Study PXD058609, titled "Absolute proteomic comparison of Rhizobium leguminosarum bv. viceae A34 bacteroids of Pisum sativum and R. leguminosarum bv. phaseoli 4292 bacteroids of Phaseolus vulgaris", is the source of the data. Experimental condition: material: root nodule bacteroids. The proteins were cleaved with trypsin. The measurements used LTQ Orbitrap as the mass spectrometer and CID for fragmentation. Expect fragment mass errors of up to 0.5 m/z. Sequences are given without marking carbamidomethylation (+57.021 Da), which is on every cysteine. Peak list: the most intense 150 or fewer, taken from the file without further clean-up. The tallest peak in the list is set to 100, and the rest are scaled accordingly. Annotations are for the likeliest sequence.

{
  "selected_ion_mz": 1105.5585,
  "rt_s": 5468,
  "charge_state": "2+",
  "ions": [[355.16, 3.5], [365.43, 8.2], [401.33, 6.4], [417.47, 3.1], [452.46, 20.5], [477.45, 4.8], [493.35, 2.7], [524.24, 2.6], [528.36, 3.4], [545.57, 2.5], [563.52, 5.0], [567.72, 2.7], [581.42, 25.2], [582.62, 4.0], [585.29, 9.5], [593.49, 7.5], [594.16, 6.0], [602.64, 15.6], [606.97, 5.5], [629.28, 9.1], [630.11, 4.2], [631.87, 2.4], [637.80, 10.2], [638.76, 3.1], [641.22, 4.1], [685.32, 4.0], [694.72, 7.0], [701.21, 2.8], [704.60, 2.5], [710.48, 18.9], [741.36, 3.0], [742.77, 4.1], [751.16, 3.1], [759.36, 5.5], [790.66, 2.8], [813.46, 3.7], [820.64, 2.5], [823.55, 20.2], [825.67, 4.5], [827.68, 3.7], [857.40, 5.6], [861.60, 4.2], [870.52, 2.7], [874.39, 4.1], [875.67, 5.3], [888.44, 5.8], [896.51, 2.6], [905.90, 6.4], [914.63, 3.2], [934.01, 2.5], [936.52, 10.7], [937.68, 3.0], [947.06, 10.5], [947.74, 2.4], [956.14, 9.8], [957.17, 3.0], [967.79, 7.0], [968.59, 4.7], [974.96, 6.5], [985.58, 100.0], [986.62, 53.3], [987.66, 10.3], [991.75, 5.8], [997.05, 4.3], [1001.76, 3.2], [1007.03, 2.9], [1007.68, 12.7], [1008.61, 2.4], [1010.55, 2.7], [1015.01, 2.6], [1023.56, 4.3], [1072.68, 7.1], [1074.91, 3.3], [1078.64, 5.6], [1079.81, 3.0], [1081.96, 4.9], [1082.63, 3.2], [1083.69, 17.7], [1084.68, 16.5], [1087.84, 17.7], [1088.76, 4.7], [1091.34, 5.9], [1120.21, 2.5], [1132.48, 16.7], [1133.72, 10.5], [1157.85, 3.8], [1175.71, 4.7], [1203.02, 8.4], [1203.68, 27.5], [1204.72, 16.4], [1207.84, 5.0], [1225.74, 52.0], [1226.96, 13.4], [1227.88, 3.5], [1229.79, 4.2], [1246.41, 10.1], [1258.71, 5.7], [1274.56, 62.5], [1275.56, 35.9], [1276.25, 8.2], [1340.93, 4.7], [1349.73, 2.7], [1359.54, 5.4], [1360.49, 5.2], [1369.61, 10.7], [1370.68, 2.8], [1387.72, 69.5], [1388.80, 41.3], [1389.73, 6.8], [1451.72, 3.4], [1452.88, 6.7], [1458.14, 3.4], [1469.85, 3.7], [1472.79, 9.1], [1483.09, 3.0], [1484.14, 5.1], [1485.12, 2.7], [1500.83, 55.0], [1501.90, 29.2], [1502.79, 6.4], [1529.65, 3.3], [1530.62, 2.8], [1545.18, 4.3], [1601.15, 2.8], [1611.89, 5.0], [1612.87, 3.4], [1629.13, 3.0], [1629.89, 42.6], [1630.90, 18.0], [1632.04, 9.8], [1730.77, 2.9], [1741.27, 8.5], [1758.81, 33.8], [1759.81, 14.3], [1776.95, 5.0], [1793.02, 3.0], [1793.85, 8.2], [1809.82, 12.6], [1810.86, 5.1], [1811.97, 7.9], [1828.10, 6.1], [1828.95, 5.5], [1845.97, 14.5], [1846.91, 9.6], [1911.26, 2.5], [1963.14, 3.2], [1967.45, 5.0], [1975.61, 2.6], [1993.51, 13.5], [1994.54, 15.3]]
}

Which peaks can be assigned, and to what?
365.43 y3
401.33 b4
452.46 y4
581.42 y5
585.29 b6
602.64 b11++
637.80 b12++
710.48 y6
823.55 y7
870.52 b8
936.52 y8
937.68 y8 isotope
947.06 y17-H2O++
956.14 y17++
985.58 b9
986.62 b9 isotope
1007.68 y9
1008.61 y9 isotope
1078.64 y10
1079.81 y10 isotope
1132.48 b10
1203.68 b11
1204.72 b11 isotope
1225.74 y11
1274.56 b12
1275.56 b12 isotope
1387.72 b13
1388.80 b13 isotope
1451.72 y13-H2O
1469.85 y13
1500.83 b14
1501.90 b14 isotope
1611.89 b15-H2O
1629.89 b15
1630.90 b15 isotope
1758.81 b16
1759.81 b16 isotope
1793.02 y16-NH3
1845.97 b17
1846.91 b17 isotope

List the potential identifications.
[Acetyl]-SVATPSREDFAALLEESFAK, probability 99%

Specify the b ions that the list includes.
b4, b6, b8, b9, b10, b11, b12, b13, b14, b15, b16 and b17.